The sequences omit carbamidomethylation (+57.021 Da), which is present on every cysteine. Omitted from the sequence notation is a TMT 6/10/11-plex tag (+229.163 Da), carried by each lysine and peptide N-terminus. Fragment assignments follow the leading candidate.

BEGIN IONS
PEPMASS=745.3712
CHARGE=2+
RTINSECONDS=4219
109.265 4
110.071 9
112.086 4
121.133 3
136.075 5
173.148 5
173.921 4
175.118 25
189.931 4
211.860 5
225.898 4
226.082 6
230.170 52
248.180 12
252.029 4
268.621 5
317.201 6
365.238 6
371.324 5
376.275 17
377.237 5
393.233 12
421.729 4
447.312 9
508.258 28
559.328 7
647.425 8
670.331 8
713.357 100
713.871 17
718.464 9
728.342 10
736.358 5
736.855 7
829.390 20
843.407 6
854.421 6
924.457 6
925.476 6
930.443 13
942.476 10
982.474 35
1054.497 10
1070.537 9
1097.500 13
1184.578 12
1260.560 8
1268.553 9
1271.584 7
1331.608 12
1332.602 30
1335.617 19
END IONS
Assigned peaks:
* 175.118 = y1
* 982.474 = y8
* 1097.500 = y9
* 393.233 = b1
* 508.258 = b2
* 728.342 = b4
* 829.390 = b5
* 942.476 = b6
* 1070.537 = b7
* 1184.578 = b8
* 924.457 = b6-H2O
* 365.238 = a1
* 736.358 = precursor-H2O++
* 736.855 = precursor-NH3++
* 112.086 = immonium R-NH3
* 136.075 = immonium Y
* 230.170 = intact tag
Match: YDYGTLQNMR
Reliability: firm, 99%
Formula: C62[13C]4H101N16[15N]O20S | Mass error: +3.0 ppm | Intensity explained: 40% | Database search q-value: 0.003 | Measured neutral mass: 1488.728 Da

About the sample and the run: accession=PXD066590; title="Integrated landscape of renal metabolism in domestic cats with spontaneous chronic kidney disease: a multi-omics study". Sample source (organism): Felis catus. Recorded for this sample: material: kidney cortex. Digestion: trypsin. Instrument used: Orbitrap Fusion Lumos.